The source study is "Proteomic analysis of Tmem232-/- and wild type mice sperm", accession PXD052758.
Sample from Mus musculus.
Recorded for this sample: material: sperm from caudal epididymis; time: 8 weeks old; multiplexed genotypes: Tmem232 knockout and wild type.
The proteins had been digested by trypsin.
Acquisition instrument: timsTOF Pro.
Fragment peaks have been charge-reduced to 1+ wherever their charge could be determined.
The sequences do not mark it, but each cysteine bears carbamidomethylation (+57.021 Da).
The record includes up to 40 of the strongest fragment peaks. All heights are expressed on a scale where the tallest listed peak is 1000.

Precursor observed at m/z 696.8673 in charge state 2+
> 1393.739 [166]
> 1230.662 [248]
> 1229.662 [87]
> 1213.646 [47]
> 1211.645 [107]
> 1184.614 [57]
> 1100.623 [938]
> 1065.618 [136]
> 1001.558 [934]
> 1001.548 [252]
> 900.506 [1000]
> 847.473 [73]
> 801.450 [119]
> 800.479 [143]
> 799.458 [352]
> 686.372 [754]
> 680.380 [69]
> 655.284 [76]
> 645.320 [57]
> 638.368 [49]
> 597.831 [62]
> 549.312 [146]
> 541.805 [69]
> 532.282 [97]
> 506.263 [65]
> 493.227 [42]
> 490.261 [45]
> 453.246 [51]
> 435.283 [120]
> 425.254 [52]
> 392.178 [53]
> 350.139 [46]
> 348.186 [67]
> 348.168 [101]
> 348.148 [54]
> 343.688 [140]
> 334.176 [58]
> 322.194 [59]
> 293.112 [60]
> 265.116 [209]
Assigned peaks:
- 900.506: y_7
- 1100.623: y_9
- 1001.558: y_8
- 686.372: y_5
- 799.458: y_6
- 265.116: a_2
- 549.312: y_4
- 343.688: y_5++
- 1211.645: y_10-H2O
- 532.282: y_4-NH3
- 1229.662: y_10
- 541.805: y_9-H2O++
- 293.112: b_2
- 322.194: y_2
- 392.178: b_3
- 453.246: TTIH internal
- 493.227: b_4
What it could be:
1) YEVTTIHNLFR, 99%
Molecular formula: C64H97N17O18; Intensity explained: 70%; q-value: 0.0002; Protein match: Heparin cofactor 2 (Serpind1, P49182); Organism: Mus musculus; Precursor neutral mass: 1391.720 Da